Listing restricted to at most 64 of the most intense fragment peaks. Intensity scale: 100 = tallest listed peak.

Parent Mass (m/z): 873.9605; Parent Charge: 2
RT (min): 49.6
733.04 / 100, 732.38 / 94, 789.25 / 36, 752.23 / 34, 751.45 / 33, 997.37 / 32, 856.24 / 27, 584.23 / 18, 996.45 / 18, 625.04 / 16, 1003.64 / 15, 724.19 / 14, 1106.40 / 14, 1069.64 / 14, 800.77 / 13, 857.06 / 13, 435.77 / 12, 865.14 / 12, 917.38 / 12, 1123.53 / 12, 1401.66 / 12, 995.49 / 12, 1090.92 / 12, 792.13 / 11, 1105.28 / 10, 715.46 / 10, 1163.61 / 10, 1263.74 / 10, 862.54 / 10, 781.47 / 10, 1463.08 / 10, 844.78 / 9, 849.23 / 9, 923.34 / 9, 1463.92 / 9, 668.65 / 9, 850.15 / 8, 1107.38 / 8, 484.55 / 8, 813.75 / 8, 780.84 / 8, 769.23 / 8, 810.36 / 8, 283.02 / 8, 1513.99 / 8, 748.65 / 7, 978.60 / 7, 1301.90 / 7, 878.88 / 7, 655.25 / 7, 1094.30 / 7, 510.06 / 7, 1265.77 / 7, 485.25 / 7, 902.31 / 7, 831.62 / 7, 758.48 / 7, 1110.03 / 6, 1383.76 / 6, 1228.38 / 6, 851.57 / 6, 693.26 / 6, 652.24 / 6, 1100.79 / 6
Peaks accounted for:
- 732.38: y13^2
- 789.25: y14^2
- 752.23: b7
- 751.45: y7
- 996.45: b9
- 865.14: prec-H2O^2
- 1123.53: y10
- 995.49: y9
- 1263.74: b12
- 862.54: y8-H2O
- 1383.76: b13-NH3
Suggested sequence: LGLPQDQDEPGLHLSK
How sure: 99%
Elemental formula: C76H123N21O26
Matched intensity: 31%
Protein match: Specifically androgen-regulated gene protein (SARG, Q9BW04)
Taxon: Homo sapiens
Precursor neutral mass: 1745.906 Da
Order not fixed by the main ion series: L1-G2, P4-D6, D8-E9, P10-L12, H13-K16

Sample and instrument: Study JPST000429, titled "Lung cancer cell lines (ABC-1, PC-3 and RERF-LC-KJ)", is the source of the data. Source organism: Homo sapiens. The sample: strain: ABC-1; material: cells; health: lung adenocarcinoma. The digestion used trypsin. Acquisition: CID on LTQ Orbitrap. Fragment m/z values are accurate only to about 0.5.